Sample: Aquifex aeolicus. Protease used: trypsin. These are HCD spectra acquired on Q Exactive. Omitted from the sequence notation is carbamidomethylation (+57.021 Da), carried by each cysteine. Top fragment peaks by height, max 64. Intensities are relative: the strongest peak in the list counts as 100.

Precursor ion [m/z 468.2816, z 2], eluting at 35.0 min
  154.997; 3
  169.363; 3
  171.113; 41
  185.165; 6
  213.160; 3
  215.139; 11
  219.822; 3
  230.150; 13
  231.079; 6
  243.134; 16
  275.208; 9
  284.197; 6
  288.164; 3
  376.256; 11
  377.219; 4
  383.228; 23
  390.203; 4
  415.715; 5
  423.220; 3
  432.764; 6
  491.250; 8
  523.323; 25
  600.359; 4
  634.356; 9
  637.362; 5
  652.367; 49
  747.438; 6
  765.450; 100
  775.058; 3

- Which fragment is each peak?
  765.450 is y6, 652.367 is y5, 171.113 is b2, 523.323 is y4, 383.228 is y6^2+, 243.134 is int. IE, 230.150 is int. TK, 376.256 is y3, 215.139 is int. IE-28, 634.356 is y5-18, 275.208 is y2, 491.250 is int. IEFT, 185.165 is int. VI-28, 747.438 is y6-18, 284.197 is b3, 432.764 is y7^2+, 390.203 is int. IEF, 377.219 is int. FTK, 213.160 is int. VI

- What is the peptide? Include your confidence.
  AVIEFTKK
ID confidence: 0.99

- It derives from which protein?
  Histidinol dehydrogenase (hisD, O66976), residues 49 to 56.

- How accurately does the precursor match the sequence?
  The calculated m/z is 468.2817, so the error is -0.1 ppm.

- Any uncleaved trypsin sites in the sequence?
  Missed after K7; count 1.